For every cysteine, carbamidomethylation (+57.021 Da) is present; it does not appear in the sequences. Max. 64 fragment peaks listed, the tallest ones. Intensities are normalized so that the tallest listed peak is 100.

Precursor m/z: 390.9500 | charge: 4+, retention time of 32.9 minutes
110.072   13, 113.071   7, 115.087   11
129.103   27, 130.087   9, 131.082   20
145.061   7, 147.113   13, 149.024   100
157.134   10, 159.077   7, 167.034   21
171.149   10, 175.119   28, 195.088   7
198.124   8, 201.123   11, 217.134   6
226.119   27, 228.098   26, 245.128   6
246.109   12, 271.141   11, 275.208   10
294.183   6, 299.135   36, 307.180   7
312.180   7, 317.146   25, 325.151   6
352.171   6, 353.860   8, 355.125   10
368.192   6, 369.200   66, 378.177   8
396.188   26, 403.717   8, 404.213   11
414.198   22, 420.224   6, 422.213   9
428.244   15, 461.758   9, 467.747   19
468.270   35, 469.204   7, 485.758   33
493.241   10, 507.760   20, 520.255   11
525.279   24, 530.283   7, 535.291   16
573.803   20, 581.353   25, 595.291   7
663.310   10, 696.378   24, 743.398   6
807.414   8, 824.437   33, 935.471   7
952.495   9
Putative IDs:
* SGTAPPPQQDLVGHR at M+1 (confidence 0.90)
PTMs: none | Elemental formula: C66H106N22O22 | Calculated mass: 1558.7852 Da | Bond coverage: 13 of 14 | Species: Homo sapiens | Precursor neutral mass: 1559.771 Da (M+1 peak) | Residues whose order the peaks leave open: S1-G2
Annotated peaks: 110.072 -> immonium H, 131.082 -> int(GT-CO), 145.061 -> b2, 159.077 -> int(GT), 175.119 -> y1, 195.088 -> int(GH), 198.124 -> int(PQ-CO), 226.119 -> int(PQ), 228.098 -> b3-H2O, 246.109 -> b3, 299.135 -> b4-H2O, 312.180 -> y2, 317.146 -> b4, 352.171 -> y3-NH3, 369.200 -> y3, 396.188 -> b5-H2O, 403.717 -> y7-H2O(2+), 404.213 -> y7-NH3(2+), 414.198 -> b5, 420.224 -> int(PPPQ), 467.747 -> y8-H2O(2+), 468.270 -> y4, 469.204 -> int(PQQD), 493.241 -> b6-H2O, 525.279 -> y9(2+), 573.803 -> y10(2+), 581.353 -> y5, 663.310 -> int(PPPQQD), 696.378 -> y6, 807.414 -> y7-NH3, 824.437 -> y7, 935.471 -> y8-NH3, 952.495 -> y8

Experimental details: Sample species: Homo sapiens. Digestion: trypsin. The fragmentation method was HCD.